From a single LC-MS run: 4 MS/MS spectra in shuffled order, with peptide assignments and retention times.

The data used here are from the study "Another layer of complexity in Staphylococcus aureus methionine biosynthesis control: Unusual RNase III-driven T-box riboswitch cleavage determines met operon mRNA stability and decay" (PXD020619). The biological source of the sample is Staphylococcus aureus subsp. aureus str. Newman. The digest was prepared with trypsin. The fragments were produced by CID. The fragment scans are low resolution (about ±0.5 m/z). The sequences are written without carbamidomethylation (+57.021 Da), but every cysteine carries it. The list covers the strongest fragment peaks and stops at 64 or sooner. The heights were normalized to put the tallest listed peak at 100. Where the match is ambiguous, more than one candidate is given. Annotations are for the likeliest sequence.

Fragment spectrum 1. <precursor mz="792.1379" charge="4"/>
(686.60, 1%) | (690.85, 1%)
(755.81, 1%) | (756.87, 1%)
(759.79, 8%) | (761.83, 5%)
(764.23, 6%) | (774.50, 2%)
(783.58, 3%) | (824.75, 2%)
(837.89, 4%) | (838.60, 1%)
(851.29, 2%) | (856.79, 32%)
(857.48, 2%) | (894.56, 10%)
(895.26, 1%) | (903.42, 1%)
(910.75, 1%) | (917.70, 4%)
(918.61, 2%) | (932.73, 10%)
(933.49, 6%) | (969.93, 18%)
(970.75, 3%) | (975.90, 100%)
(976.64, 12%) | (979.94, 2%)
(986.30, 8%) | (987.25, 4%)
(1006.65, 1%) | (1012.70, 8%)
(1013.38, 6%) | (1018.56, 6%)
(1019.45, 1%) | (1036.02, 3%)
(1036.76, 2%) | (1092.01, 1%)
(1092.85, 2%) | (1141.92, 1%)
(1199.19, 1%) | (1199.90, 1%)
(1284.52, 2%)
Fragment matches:
- y_15²⁺, 917.70
- y_22³⁺, 856.79
- y_23³⁺ +I, 894.56
- y_24³⁺ +D, 932.73
- y_25-NH3³⁺ or y_25-H2O³⁺, 969.93
- b_17²⁺ or y_25³⁺, 975.90
Top hit: IQEDIGLDVLVHGEFERNDMVEFFGEK [0.99]
Recorded at 151.5 min

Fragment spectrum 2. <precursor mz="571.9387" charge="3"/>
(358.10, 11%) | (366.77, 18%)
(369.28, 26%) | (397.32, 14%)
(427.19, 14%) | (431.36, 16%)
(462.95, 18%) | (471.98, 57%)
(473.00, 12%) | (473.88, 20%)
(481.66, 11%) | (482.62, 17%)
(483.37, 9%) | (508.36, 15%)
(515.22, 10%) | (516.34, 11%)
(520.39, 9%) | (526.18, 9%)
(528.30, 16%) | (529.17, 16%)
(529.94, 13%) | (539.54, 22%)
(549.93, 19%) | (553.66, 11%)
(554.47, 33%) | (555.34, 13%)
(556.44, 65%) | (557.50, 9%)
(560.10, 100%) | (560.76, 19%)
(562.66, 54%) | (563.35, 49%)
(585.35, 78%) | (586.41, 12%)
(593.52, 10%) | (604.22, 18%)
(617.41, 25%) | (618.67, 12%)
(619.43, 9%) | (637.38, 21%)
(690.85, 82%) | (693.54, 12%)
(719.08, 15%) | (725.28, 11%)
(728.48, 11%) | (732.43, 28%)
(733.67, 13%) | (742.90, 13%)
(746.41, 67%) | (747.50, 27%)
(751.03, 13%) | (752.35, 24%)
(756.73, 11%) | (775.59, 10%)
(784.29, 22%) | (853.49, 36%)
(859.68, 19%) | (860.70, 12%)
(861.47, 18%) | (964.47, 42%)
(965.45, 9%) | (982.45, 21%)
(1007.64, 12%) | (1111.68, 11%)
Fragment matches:
- y_4, 508.36
- y_5 +E, 637.38
- y_6 +D, 752.35
- y_7 +T, 853.49
- y_7²⁺, 427.19
- y_8 +E, 982.45
- b_6, 585.35
- b_7 +F, 732.43
- b_7²⁺, 366.77
- b_8 +E, 861.47
- b_8²⁺, 431.36
- b_10²⁺ +TD, 539.54
- b_13²⁺ +EET, 719.08
- y_9-H2O²⁺, 556.44
- b_14²⁺ or y_14-H2O²⁺, 784.29
- b_6+i, 586.41
Top hit: KASANIFETDEETMK [0.99]
Recorded at 63.4 min

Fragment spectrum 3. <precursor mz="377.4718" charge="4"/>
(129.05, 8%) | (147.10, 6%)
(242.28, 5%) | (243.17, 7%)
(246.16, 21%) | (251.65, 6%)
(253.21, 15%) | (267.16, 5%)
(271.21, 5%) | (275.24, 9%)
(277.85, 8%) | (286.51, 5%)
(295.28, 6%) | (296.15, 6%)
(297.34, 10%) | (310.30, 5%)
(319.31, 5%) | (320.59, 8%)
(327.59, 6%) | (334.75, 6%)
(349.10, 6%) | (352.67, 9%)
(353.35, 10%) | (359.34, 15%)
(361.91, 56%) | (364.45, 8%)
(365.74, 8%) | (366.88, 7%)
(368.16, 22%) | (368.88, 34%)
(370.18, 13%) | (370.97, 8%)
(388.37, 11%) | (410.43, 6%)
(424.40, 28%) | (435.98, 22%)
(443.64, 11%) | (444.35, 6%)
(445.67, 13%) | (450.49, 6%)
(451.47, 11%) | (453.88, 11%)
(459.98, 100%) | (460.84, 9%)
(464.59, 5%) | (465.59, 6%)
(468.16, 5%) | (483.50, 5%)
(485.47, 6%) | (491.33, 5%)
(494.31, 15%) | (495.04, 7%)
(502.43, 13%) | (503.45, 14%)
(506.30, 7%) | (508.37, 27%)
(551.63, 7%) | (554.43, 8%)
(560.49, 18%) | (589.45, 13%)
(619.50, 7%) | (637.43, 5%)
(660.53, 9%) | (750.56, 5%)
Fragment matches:
- y_1 +K, 147.10
- y_2 +K, 275.24
- y_3 +I, 388.37
- y_4 +N, 502.43
- y_5 +S, 589.45
- y_6 +A, 660.53
- y_8²⁺ +LP, 435.98
- b_2 +HE, 267.16
- b_4 +KL, 508.37
- b_5 +E, 637.43
- b_6 +L, 750.56
- b_7²⁺ +P, 424.40
- b_8²⁺ +A, 459.98
- b_9²⁺ +S, 503.45
- b_10²⁺ +N, 560.49
- b_9-H2O²⁺, 494.31
Top hit: HEKLELPASNIKK [0.99]
Recorded at 37.4 min

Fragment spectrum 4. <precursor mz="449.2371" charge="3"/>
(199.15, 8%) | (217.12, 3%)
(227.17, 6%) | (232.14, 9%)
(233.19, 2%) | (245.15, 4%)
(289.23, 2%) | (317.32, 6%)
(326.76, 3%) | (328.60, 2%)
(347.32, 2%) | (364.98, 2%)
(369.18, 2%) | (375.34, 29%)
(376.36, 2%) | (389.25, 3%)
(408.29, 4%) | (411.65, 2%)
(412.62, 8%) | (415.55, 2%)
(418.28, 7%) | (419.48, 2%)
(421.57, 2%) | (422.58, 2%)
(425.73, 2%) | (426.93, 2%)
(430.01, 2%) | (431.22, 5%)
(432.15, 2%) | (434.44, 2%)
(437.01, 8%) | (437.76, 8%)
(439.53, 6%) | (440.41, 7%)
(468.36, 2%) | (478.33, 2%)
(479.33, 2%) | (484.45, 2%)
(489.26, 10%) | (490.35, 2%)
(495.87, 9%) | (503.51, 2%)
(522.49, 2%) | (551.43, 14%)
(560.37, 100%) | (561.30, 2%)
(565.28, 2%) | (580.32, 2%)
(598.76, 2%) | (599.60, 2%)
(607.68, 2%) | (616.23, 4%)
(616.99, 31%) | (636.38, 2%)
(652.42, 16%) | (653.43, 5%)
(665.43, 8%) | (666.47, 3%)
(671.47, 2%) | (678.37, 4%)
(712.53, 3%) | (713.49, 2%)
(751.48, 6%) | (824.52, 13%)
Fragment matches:
- y_3 +ENR, 418.28
- y_5²⁺ +SK, 317.32
- y_8²⁺ +LED, 495.87
- y_9²⁺ +E, 560.37
- y_10²⁺ +L, 616.99
- b_2 +IL, 227.17
- y_9-H2O²⁺, 551.43
- a_2, 199.15
Top hit: ILELEDSKENR [0.99]
Recorded at 50.3 min